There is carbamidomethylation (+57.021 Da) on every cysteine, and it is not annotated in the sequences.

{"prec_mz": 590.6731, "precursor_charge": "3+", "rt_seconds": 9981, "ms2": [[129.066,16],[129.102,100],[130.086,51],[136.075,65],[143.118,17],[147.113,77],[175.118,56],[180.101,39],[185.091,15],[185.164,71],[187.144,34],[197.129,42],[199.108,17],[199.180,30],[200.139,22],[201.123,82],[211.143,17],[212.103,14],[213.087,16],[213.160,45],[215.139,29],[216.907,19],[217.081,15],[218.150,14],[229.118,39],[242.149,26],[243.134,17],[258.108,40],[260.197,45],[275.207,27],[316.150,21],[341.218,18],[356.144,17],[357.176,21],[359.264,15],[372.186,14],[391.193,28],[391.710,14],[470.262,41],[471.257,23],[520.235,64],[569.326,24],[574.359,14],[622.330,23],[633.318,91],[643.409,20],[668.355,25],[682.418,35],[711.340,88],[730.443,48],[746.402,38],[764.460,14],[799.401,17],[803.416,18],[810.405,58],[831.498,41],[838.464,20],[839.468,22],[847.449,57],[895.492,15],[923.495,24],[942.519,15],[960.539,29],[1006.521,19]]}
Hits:
1) VLQEVLQETSGNIVLK (prob. 99%)
PTMs: none; Molecular formula: C78H136N20O26; Monoisotopic mass: 1768.9935 Da; Precursor error: +2.3 ppm; Share of listed intensity explained: 33%; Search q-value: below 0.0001; Protein: MAGUK p55 subfamily member 2a isoform X1 (mpp2a, A0AC58IVZ4); Location: 195-210; Species: Danio rerio
Assignments: {"y1": 147.11, "y2": 260.20, "y3": 359.26, "y6": 643.41, "y7": 730.44, "y8": 831.50, "y9": 960.54, "b2": 213.16, "b3": 341.22, "b4": 470.26, "b5": 569.33, "b6": 682.42, "y1-H2O": 129.10, "y1-NH3": 130.09, "y9-H2O": 942.52, "a2": 185.16, "int QEV": 357.18, "int SGNI": 372.19}
Another precursor seems to contribute: GPVREGDVLTLLESER, charge 3, m/z 590.65; its peaks: y1 175.12, y3 391.19, y4 520.24, y5 633.32, b7 711.34, y6 746.40, b8 810.41, y7 847.45, b9 923.50

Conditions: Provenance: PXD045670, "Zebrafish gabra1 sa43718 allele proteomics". Source species: Danio rerio. Protease used: trypsin. MS instrument: Q Exactive.